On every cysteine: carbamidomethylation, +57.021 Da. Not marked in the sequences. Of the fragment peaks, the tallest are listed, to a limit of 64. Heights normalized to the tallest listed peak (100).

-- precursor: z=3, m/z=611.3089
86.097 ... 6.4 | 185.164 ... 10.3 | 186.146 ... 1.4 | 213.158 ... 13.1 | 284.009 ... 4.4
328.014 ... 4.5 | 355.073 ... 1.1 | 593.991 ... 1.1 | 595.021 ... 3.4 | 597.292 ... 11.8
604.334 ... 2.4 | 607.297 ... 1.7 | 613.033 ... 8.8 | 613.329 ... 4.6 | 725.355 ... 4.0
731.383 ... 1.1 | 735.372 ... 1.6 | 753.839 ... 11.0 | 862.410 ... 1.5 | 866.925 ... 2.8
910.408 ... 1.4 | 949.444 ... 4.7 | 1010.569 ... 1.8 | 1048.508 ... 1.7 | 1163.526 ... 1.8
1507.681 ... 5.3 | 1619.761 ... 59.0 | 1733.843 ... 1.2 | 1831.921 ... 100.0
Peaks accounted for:
86.097	imm(L/I)
185.164	a2
213.158	b2
597.292	y5
725.355	y6
753.839	y13 2+
862.410	y7
866.925	y15 2+
949.444	y8
1048.508	y9
1163.526	y10
1619.761	y14
1831.921	prec
Possible peptides: {"VLIDDLDVSHQPMHGR": "99%"}
Theoretical neutral mass: 1830.9047 Da
Explained intensity: 83%
Order not shown by the fragments: D4-L6, P12-R16

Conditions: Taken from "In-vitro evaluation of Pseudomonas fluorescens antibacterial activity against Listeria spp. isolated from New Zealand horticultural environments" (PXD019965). Sample origin: Pseudomonas fluorescens. Experimental condition: material: cells; medium: BHI broth; time: 24 h growth; extract: whole-cell lysate, tryptic digest. The proteins had been digested by trypsin. The mass spectrometer used for acquisition was TripleTOF 6600.